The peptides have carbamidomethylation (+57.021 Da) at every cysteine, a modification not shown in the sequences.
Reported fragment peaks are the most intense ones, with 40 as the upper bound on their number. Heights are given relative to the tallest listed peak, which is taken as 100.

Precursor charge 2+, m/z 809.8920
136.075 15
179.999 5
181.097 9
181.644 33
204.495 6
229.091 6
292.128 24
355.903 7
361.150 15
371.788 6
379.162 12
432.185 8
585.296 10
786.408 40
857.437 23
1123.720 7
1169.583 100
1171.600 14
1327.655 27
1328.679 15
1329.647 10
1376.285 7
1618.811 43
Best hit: YQSAPSQAPGNTIER (probable, 90%)
Calculated monoisotopic mass: 1617.7747 Da; Mass error: -3.2 ppm; Source protein: Spermatogenesis-associated serine-rich protein 2 (SPATS2, Q86XZ4); Position in protein: 488-502
Peak annotations: 136.075 imm(Y); 292.128 b2; 361.150 b3-H2O; 379.162 b3; 432.185 b4-H2O; 585.296 y11++; 786.408 y7; 857.437 y8; 1169.583 y11; 1327.655 y13

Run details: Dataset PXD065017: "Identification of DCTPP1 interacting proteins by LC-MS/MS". The sample comes from Homo sapiens. Experimental condition: strain: HTR-8/SVneo; material: cell lysate; treatment: anti-HA immunoprecipitation; extract: anti-HA immunoprecipitate, in-gel tryptic digest. Proteolysis was carried out with trypsin. Instrument for these spectra: Orbitrap Eclipse. Peaks come from MaxQuant's processed lists, in which most multiply charged fragments are given as 1+.